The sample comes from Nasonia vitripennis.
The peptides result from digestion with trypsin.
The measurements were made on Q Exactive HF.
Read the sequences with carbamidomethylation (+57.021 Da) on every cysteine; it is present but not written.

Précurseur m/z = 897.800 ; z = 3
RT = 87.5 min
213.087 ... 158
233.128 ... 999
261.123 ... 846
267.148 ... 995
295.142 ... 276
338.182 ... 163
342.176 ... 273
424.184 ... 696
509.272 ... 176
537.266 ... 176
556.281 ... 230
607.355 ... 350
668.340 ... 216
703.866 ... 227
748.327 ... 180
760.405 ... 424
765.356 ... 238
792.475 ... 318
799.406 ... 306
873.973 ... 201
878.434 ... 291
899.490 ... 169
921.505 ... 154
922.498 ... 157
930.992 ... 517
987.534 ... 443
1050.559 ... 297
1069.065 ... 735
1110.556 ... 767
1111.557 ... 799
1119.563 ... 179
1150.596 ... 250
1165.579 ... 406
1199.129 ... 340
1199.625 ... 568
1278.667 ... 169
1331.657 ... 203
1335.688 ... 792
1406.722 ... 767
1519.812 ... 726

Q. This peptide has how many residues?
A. Length: 23 residues.

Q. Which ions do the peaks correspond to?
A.
mz,ion
338.182,y2
607.355,y5
792.475,y7
921.505,y8
1050.559,y9
1165.579,y10
1278.667,y11
1335.688,y12
668.340,y12 2+
1406.722,y13
703.866,y13 2+
1519.812,y14
760.405,y14 2+
873.973,y16 2+
930.992,y17 2+
987.534,y18 2+
1069.065,y19 2+
1150.596,y20 2+
1199.129,y21 2+
295.142,b2
267.148,a2
233.128,int(PY-CO)
261.123,int(PY)
342.176,int(INN)
424.184,int(PYY)
537.266,int(PYYI)
765.356,int(PYYINN)
1199.625,y21 2+ isotope

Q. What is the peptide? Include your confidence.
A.
1. FFPYYINNILAGLDEEGKGVIYR [near certain, 99%]

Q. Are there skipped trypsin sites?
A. The sequence shows 1: after K18.

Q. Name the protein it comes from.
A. Proteasome subunit beta type-1 (100121041, A0A7M7GFD8), residues 124 to 146.